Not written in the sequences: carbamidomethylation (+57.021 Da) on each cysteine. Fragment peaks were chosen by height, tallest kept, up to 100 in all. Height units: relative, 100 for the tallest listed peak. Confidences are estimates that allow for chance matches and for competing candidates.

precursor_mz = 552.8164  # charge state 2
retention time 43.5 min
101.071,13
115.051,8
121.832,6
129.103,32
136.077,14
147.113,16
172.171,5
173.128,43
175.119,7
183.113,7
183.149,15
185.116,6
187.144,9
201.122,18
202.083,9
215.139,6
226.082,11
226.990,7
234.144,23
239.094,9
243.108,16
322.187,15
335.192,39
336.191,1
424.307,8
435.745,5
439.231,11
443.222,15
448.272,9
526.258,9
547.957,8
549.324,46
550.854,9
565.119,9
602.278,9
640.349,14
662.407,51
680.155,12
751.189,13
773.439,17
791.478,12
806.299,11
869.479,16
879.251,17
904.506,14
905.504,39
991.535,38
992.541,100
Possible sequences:
* ISNQLTITSK: confident
PTMs: none | Chemical formula: C47H85N13O17 | Calculated monoisotopic mass: 1103.6186 Da | Precursor mass error: -0.4 ppm | Explained intensity: 51% | Bonds covered: 8 of 9 | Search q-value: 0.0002 | Protein: Male fertility factor kl3 (kl-3, A8Y5B7) | Protein's organism: Drosophila melanogaster | Measured neutral mass: 1103.618 Da
Marked peaks: [(147.11, "y1"), (234.14, "y2"), (335.19, "y3"), (448.27, "y4"), (549.32, "y5"), (662.41, "y6"), (904.51, "y8"), (991.54, "y9"), (201.12, "b2"), (443.22, "b4"), (129.10, "y1-H2O"), (773.44, "y7-NH3"), (183.11, "b2-H2O"), (173.13, "a2"), (187.14, "internal-LT-CO"), (202.08, "internal-SN"), (215.14, "internal-LT"), (243.11, "internal-NQ"), (101.07, "immonium Q")]

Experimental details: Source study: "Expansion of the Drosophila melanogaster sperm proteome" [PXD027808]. The sample under study is from Drosophila melanogaster. Sample details: strain: w1118; material: sperm from seminal vesicles; time: 7 days old; medium: cornmeal medium. The peptides come from proteins digested with trypsin. Run on Q Exactive.